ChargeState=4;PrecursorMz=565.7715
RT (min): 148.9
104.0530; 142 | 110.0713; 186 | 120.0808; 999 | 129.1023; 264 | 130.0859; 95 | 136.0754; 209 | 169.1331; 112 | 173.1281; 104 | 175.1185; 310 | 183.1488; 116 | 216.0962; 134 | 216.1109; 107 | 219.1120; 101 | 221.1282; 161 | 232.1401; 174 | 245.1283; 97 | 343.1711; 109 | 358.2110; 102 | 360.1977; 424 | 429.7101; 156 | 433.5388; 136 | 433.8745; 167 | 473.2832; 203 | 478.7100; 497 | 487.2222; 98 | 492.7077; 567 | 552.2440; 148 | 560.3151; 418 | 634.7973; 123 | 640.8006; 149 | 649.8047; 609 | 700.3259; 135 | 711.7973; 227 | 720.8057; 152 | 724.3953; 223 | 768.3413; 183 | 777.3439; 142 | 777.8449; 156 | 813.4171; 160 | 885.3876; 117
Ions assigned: y1 at 175.12; y2 at 232.14; y3 at 360.20; y4 at 473.28; y5 at 560.32; y8 2+ at 487.22; y11 2+ at 649.80; b12 2+ at 720.81; b13 2+ at 777.34; y3-NH3 at 343.17; y8-NH3 2+ at 478.71; y11-H2O 2+ at 640.80; b6-H2O at 700.33; b7-H2O at 813.42; b12-H2O 2+ at 711.80; b13-H2O 2+ at 768.34; b15-H2O 2+ at 885.39; int(PF) at 245.13; int(PFL) at 358.21; M immonium at 104.05; F immonium at 120.08; b13 2+ 13C at 777.84
Best match: ETDKPFLMPVEDIFSIQGR with a calcium ion in place of two protons (+37.947 Da) (unlocalised)
Confidence in the match: 90%

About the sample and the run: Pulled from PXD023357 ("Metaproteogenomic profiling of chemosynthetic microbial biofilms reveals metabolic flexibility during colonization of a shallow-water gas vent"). Conditions of this sample: organism: microbial mat metagenome (Epsilon- and Gammaproteobacteria); material: filamentous microbial biofilm; setting: shallow-water marine gas vent, about 3 m depth; extract: total protein, Laemmli buffer and urea, in-gel trypsin digest; method: label-free nanoLC-MS/MS, C18, Q Exactive HF, data-dependent acquisition. Digest: trypsin.